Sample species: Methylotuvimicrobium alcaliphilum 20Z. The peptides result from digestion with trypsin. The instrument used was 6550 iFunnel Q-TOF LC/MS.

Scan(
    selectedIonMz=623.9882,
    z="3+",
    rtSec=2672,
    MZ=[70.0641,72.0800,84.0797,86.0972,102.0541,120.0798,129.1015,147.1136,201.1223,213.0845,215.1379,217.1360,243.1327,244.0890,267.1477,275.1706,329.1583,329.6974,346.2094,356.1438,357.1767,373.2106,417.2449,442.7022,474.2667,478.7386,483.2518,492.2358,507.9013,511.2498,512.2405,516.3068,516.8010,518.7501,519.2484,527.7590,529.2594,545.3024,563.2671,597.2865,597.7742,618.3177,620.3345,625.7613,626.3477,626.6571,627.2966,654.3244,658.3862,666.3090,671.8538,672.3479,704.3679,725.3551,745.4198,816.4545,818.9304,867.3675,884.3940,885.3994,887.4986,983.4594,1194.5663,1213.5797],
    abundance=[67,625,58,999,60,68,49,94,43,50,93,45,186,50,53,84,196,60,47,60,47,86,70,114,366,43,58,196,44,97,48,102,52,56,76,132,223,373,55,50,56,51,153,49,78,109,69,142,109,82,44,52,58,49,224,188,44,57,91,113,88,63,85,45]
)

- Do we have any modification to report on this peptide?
  No modifications to list.

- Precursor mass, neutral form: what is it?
  Applying (m/z − 1.00728) × 3 yields 1868.943 Da.

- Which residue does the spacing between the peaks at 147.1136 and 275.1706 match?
  Measured gap 128.0570 versus residue mass 128.0586: a match to glutamine (Q).

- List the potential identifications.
  IENATPEEVAASIAGAAQK
P(correct): 0.99

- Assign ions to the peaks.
  147.11 y1, 275.17 y2, 346.21 y3, 417.24 y4, 474.27 y5, 545.30 y6, 658.39 y7, 329.70 y7^2, 745.42 y8, 373.21 y8^2, 816.45 y9, 887.50 y10, 243.13 b2, 357.18 b3, 529.26 b5, 884.39 b8, 983.46 b9, 129.10 y1-18, 511.25 b5-18, 512.24 b5-17, 867.37 b8-17, 1194.57 b12-18, 215.14 a2, 618.32 prec-17^3, 201.12 int. SI, 356.14 int. PEE, 597.29 int. PEEVAA, 70.06 imm(P), 72.08 imm(V), 84.08 imm(K-17), 86.10 imm(L/I), 102.05 imm(E)

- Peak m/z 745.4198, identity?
  The m/z 745.4198 peak is y8, meaning the last 8 residues (SIAGAAQK), charge 1+.

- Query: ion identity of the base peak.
  At m/z 86.0972 the ion is imm(L/I), which denotes the immonium ion of leucine or isoleucine.